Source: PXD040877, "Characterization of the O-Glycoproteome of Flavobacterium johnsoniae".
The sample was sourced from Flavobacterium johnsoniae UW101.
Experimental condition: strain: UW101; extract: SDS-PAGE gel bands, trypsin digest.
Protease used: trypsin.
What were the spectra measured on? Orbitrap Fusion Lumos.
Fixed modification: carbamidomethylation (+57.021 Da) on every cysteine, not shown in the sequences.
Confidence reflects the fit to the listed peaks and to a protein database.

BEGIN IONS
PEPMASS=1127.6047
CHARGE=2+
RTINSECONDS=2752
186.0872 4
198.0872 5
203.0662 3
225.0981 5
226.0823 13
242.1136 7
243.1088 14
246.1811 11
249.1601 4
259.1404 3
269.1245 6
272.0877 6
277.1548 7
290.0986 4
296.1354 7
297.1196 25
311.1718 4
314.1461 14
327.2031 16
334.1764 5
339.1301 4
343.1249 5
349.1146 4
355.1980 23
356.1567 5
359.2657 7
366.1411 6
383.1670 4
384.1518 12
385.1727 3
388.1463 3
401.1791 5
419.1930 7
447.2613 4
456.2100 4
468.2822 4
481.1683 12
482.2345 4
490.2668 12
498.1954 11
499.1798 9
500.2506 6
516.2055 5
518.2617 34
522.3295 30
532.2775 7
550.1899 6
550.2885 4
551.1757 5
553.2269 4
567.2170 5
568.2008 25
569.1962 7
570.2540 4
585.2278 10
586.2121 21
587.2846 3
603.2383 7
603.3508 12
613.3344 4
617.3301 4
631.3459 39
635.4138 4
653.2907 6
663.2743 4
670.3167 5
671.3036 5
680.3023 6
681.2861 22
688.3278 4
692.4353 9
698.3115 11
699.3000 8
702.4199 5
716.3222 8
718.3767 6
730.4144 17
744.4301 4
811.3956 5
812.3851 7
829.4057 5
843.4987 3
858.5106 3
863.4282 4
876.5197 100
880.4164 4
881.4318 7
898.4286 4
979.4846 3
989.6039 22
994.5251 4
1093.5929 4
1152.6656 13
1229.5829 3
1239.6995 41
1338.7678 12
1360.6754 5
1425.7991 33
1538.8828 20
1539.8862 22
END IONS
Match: QNASDSIISVSYLPSGIYIVK
Assignment confidence: 99%
Modified residues: none; Backbone bonds with an ion: 17 of 20; Organism: Flavobacterium johnsoniae; Precursor neutral mass: 2253.195 Da
Peak identities:
* 186.0872 = internal-NA
* 203.0662 = internal-SD
* 225.0981 = b2-H2O
* 226.0823 = b2-NH3
* 242.1136 = internal-PSG
* 243.1088 = b2
* 246.1811 = y2
* 249.1601 = internal-YL-CO
* 272.0877 = internal-SDS-H2O
* 277.1548 = internal-YL
* 290.0986 = internal-SDS
* 296.1354 = b3-H2O
* 297.1196 = b3-NH3
* 314.1461 = b3
* 334.1764 = internal-GIY
* 355.1980 = internal-LPSG
* 359.2657 = y3
* 383.1670 = b4-H2O
* 384.1518 = b4-NH3
* 388.1463 = internal-NASD
* 401.1791 = b4
* 447.2613 = internal-GIYI
* 498.1954 = b5-H2O
* 499.1798 = b5-NH3
* 516.2055 = b5
* 518.2617 = internal-PSGIY
* 522.3295 = y4
* 585.2278 = b6-H2O
* 586.2121 = b6-NH3
* 603.2383 = b6
* 631.3459 = internal-PSGIYI
* 635.4138 = y5
* 688.3278 = a7
* 692.4353 = y6
* 698.3115 = b7-H2O
* 699.3000 = b7-NH3
* 716.3222 = b7
* 811.3956 = b8-H2O
* 812.3851 = b8-NH3
* 829.4057 = b8
* 858.5106 = y8-H2O
* 876.5197 = y8
* 898.4286 = b9-H2O
* 989.6039 = y9
* 1152.6656 = y10
* 1239.6995 = y11
* 1338.7678 = y12
* 1360.6754 = b13-H2O
* 1425.7991 = y13
* 1538.8828 = y14
* 1539.8862 = y14 M+1